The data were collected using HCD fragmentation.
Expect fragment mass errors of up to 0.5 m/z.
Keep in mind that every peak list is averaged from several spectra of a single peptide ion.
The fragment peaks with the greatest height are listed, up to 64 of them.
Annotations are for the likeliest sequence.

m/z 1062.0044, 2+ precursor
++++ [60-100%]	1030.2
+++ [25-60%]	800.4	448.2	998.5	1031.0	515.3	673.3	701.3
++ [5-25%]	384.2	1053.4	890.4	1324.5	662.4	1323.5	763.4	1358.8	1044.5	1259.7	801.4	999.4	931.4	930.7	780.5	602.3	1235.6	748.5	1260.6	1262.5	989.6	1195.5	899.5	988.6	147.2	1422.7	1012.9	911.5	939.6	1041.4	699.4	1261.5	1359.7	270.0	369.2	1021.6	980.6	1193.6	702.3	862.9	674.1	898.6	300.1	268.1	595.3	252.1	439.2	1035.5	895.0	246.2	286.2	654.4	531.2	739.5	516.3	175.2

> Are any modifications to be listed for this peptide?
The answer is yes: oxidation on M7.

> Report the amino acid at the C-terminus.
Lysine (K)

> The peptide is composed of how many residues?
It contains 18 residues.

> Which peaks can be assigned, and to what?
147.2 y1; 246.2 y2; 515.3 y5; 516.3 y5+i; 602.3 y6; 662.4 b10^2; 673.3 a5; 701.3 b5; 702.3 b5+i; 780.5 y14^2; 800.4 y8; 801.4 y8+i; 988.6 y17^2; 1195.5 b9; 1323.5 b10; 1422.7 y13

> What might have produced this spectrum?
FDWDHPM(ox)HLQPTSPTAVK, firm

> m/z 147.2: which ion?
Assignment for m/z 147.2: y1, i.e. the last residue (K), charge 1+.

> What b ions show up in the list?
b5, b9 and b10.

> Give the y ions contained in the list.
y1, y2, y5, y6, y8, y13, y14 and y17.